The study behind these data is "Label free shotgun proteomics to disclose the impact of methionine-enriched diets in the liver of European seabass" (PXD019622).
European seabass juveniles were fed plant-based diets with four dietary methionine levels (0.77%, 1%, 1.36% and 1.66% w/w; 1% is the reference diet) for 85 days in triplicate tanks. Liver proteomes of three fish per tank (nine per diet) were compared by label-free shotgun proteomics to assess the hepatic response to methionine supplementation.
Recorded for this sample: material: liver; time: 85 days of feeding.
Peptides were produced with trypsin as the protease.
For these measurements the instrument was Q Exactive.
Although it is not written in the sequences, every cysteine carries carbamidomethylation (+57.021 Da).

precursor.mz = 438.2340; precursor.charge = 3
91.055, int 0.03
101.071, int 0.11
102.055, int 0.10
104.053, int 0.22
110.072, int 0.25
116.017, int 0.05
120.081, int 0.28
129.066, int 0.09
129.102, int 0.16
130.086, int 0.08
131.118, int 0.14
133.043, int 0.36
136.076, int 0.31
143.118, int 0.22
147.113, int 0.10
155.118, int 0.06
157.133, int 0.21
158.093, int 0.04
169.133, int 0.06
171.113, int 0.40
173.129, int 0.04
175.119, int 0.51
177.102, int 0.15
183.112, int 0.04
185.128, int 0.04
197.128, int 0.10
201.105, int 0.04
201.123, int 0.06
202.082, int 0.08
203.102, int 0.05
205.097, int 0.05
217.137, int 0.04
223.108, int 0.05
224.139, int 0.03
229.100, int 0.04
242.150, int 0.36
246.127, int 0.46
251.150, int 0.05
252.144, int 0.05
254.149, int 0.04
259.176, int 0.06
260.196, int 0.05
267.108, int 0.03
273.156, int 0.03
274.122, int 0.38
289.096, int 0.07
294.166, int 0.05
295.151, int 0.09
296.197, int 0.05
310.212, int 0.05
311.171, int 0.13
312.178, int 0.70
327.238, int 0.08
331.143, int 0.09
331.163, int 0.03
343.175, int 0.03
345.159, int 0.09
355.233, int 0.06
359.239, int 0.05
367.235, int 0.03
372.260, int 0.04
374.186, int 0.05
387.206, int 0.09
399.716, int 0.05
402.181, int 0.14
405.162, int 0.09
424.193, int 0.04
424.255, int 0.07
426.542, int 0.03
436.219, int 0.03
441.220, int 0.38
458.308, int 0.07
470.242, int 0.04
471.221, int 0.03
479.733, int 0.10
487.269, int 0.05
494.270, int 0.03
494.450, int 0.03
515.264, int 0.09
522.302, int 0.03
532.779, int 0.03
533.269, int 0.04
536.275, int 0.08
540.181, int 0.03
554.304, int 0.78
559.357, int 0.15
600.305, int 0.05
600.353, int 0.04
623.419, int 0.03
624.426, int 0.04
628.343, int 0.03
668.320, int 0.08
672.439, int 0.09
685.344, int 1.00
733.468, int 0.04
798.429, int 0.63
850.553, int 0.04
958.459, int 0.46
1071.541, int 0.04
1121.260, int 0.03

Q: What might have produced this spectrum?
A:
- LGALCLMLEHR, near certain

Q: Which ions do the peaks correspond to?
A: 101.071 [internal-GA-CO] | 102.055 [imm. E] | 104.053 [imm. M] | 110.072 [imm. H] | 129.066 [internal-GA] | 133.043 [imm. C(cam)] | 143.118 [a2] | 157.133 [internal-AL-CO] | 158.093 [y1-NH3] | 171.113 [b2] | 175.119 [y1] | 185.128 [internal-AL] | 224.139 [b3-H2O] | 242.150 [b3] | 246.127 [internal-LC-CO] | 267.108 [internal-EH] | 274.122 [internal-LC] | 294.166 [y2-H2O] | 295.151 [y2-NH3] | 312.178 [y2] | 327.238 [a4] | 343.175 [y5^2+] | 345.159 [internal-ALC] | 355.233 [b4] | 387.206 [internal-LCL] | 399.716 [y6^2+] | 402.181 [internal-GALC] | 405.162 [internal-CLM] | 424.193 [y3-NH3] | 441.220 [y3] | 471.221 [y7-NH3^2+] | 479.733 [y7^2+] | 487.269 [a5] | 515.264 [b5] | 536.275 [y8^2+] | 554.304 [y4] | 600.305 [y10^2+] | 600.353 [a6] | 628.343 [b6] | 668.320 [y5-NH3] | 685.344 [y5] | 798.429 [y6] | 958.459 [y7] | 1071.541 [y8]

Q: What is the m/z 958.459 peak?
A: The peak at m/z 958.459 comes from y7, that is, the last 7 residues (CLMLEHR), charge 1+.

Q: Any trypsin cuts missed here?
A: It has none.